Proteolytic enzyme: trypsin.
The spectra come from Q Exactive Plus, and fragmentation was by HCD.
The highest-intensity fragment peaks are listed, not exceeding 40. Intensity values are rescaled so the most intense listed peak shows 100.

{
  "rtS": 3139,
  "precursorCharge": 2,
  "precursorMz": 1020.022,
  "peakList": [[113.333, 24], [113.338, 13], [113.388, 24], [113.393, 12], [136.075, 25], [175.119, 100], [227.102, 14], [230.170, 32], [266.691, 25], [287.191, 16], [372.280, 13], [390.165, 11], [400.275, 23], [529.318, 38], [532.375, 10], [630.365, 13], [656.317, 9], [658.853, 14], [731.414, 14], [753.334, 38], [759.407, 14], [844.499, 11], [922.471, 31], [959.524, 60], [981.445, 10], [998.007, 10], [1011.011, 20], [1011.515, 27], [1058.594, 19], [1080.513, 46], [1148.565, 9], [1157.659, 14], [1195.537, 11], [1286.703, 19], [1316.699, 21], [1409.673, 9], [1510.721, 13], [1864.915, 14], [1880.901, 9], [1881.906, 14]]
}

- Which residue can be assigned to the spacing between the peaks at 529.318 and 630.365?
  Here the gap is 101.047, a match for threonine (T) with its residue mass of 101.048.

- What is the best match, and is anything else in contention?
  (+229.16)-GLETTLDVVEGMQFDR (99%)

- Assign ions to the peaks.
  175.12 y(1), 230.17 tag ion, 287.19 b(1), 372.28 a(2), 400.28 b(2), 529.32 b(3), 630.37 b(4), 731.41 b(5), 753.33 y(6), 844.50 b(6), 959.52 b(7), 981.45 y(8), 1011.01 precursor-H2O²⁺, 1011.52 precursor-H2O²⁺ isotope, 1058.59 b(8), 1080.51 y(9), 1157.66 b(9), 1195.54 y(10), 1286.70 b(10), 1409.67 y(12), 1510.72 y(13), 1864.92 b(15)
Likely also present: (+229.16)-ESLEAYPEYVALFPVAESDADK(+229.16)R (3+, m/z 1019.87): 532.38 y(2), 759.41 b(5), 922.47 b(6), 1148.57 b(8), 1316.70 y(10)